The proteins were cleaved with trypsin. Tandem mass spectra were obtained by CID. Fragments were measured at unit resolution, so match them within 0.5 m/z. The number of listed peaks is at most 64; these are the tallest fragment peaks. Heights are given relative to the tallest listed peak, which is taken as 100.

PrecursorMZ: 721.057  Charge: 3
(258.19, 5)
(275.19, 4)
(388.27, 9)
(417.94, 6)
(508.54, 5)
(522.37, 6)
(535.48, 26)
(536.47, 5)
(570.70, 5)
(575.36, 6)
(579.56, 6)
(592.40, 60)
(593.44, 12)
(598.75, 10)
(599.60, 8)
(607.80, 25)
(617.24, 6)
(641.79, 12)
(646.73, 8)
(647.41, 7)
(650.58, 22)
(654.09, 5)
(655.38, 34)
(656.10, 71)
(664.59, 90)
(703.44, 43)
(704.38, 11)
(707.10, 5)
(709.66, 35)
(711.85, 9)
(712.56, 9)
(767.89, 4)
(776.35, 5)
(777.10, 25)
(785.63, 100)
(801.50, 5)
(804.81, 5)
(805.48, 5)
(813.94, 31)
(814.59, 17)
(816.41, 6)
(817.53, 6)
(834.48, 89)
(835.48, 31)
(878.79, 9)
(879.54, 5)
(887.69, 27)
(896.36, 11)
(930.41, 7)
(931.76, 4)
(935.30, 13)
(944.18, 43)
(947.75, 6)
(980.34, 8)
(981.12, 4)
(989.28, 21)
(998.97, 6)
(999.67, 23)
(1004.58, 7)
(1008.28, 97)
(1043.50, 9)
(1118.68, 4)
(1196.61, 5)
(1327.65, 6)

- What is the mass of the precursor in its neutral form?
  That works out to 2160.149 Da: (m/z − 1.00728) × 3.

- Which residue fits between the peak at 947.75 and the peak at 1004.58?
  Here the gap is 56.83, a match for glycine (G) with its residue mass of 57.02.

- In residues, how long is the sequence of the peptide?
  20 residues long.

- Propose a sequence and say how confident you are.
  ALDANTSKELNGILEGFLQK
Confidence: 0.99

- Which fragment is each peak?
  785.63 b15++, 1008.28 b19++, 664.59 b13++, 834.48 y7+, 592.40 y5+, 944.18 b18++, 703.44 y6-H2O+, 655.38 b7-H2O+ or b13-H2O++, 835.48 y7+ isotope, 813.94 b16++, 887.69 b17++, 535.48 y4+, 607.80 b12++, 989.28 y18++, 935.30 b18-H2O++, 593.44 y5+ isotope, 704.38 y6-H2O+ isotope, 896.36 y16++, 598.75 b12-H2O++, 388.27 y3+, 1043.50 b10+, 711.85 b14-H2O++, 1004.58 y9+, 930.41 b9+, 579.56 b11++, 947.75 y8+, 522.37 b10++, 575.36 y5-NH3+, 1327.65 b13+, 816.41 y7-H2O+, 417.94 y7++, 1196.61 b12-H2O+, 801.50 b8+, 258.19 y2-NH3+, 536.47 y4+ isotope, 275.19 y2+, 1118.68 y10+, 931.76 y17++

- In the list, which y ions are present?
  y2, y3, y4, y5, y7, y8, y9, y10, y16, y17 and y18.

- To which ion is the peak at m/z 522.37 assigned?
  m/z 522.37 is labelled b10++, which refers to the first 10 residues (ALDANTSKEL), charge 2+.